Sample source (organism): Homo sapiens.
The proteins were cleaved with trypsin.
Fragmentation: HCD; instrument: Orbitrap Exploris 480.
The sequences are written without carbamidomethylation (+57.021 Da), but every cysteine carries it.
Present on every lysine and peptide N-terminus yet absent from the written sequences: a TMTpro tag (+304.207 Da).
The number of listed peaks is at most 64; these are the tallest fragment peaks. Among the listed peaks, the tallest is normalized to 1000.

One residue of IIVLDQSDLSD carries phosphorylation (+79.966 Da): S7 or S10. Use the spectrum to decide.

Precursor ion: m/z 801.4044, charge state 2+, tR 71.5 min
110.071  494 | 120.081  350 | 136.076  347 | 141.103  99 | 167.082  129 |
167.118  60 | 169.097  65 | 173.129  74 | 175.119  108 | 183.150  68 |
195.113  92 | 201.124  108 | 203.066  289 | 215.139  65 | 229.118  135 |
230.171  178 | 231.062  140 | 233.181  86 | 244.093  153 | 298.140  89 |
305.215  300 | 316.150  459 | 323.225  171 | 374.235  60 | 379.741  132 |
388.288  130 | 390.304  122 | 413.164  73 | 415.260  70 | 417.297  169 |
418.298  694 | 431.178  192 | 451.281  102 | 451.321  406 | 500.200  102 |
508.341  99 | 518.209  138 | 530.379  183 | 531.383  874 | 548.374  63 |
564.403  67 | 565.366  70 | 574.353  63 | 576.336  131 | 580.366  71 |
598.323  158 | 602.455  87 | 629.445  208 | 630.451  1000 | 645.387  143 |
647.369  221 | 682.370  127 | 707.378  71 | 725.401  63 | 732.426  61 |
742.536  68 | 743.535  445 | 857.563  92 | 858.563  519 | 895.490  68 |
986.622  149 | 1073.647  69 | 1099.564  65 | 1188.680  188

Localization to S10 is in line with b7 at 1073.647 and b8 at 1188.680; localization to S7 is not. S10 is the modified position, so the peptide reads IIVLDQSDLS(+79.97)D.

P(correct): 0.99
Assigned peaks:
418.298: b1
531.383: b2
630.451: b3
743.535: b4
858.563: b5
986.622: b6
1073.647: b7
1188.680: b8
203.066: y2-98
316.150: y3-98
431.178: y4-98
518.209: y5-98
390.304: a1
602.455: a3
201.124: LD-28 internal
229.118: LD internal
244.093: DQ internal
305.215: cleaved tag